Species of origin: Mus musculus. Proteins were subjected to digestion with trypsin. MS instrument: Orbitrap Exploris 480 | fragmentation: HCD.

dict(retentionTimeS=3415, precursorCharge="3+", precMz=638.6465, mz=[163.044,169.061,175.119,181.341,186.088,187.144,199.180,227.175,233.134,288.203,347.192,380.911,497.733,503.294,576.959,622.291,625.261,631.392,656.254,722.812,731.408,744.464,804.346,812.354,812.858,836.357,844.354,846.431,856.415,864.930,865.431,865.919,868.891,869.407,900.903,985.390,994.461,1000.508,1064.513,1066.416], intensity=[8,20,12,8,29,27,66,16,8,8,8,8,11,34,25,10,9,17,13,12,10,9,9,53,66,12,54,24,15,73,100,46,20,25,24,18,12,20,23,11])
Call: GQPGDRDDVDDLKSQLR
Conf.: probable
Molecular formula: C77H128N26O31 | Calculated mass: 1912.9239 Da | Backbone bonds with an ion: 5 of 16 | From protein: Nucleoprotein TPR (Tpr, F6ZDS4) | Precursor neutral mass: 1912.918 Da
Fragment assignments: y1 +R = 175.119 | y2 +L = 288.203 | y4 +SQ = 503.294 | y5 +K = 631.392 | y15++ = 864.930 | y15+++ = 576.959 | b2 +GQ = 186.088 | y15-NH3++ = 856.415 | b2-NH3 = 169.061 | y15++ M+1 = 865.431